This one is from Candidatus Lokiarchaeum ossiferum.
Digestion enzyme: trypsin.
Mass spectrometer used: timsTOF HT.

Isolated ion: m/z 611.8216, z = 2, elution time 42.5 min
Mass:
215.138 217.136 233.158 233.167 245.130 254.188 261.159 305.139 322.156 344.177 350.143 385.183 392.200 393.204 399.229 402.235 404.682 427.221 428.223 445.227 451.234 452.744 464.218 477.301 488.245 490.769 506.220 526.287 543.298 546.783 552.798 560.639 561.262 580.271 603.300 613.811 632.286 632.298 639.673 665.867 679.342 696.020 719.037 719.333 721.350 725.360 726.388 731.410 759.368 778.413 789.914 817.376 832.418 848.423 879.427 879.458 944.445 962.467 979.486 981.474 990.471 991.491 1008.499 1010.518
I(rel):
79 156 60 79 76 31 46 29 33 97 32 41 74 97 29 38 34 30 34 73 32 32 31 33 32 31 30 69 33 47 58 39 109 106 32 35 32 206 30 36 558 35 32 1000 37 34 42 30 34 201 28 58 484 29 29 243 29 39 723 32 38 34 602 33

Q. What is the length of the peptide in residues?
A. Residue count: 10.

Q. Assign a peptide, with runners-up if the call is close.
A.
#1 TLETVVEFER (almost certain, 99%)

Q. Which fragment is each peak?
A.
mz,ion
451.23,y3
580.27,y4
679.34,y5
778.41,y6
879.46,y7
1008.50,y8
215.14,b2
344.18,b3
445.23,b4
990.47,y8-H2O
991.49,y8-NH3
427.22,b4-H2O
526.29,b5-H2O
603.30,prec-NH3^2+
Probable second peptide in the scan: MIFISAAEGER (2+), giving b2 245.13, b3 392.20, y5 561.26, y6 632.30, y7 719.33, y8 832.42, y9 979.49